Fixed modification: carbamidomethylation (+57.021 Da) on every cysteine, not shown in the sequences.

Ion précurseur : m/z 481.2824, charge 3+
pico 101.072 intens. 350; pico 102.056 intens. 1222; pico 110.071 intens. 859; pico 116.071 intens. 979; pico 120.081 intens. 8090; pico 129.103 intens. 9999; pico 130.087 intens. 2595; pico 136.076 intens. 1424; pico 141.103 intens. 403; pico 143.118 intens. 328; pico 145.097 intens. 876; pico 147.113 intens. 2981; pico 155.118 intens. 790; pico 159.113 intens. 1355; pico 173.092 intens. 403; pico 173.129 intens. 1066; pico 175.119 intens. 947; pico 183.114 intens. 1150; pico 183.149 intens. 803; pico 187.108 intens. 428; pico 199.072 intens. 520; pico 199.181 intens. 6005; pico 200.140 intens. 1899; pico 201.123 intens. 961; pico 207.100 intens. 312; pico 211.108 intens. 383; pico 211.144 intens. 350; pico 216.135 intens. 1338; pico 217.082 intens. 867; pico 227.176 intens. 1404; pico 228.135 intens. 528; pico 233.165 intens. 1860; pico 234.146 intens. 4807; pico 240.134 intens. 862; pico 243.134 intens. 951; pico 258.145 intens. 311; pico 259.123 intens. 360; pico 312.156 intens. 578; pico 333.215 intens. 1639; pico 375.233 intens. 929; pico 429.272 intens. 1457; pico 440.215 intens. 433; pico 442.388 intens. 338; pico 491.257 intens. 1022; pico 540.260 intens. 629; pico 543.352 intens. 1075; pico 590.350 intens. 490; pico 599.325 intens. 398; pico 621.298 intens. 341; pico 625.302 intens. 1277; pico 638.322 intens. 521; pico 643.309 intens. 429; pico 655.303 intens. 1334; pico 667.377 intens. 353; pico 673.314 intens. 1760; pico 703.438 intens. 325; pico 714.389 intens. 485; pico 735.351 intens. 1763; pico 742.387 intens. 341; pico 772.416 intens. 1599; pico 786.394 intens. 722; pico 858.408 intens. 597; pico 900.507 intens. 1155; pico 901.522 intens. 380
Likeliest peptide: LLESVKDNPIVSK, probability 99%
Chemical formula: C64H112N16O21; Monoisotopic mass: 1440.8188 Da; Share of listed intensity explained: 46%; Cleavages seen: 7 of 12; Precursor neutral mass: 1440.825 Da; Order taken from the database: E3-V5, D7-N8, P9-I10
Peak labels: 147.11 y1 +K, 234.15 y2 +S, 333.22 y3 +V, 543.35 y5 +PI, 772.42 y7 +DN, 900.51 y8 +K, 227.18 b2 +LL, 129.10 y1-H2O, 130.09 y1-NH3, 216.14 y2-H2O, 429.27 y4-NH3, 599.33 y11-H2O^2, 199.18 a2, 440.22 int DNPI, 102.06 imm(E)

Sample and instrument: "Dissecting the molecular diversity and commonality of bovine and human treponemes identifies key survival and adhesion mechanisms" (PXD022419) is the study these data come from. Sample conditions: material: cell pellet. The digestion used trypsin. For these measurements the instrument was Q Exactive.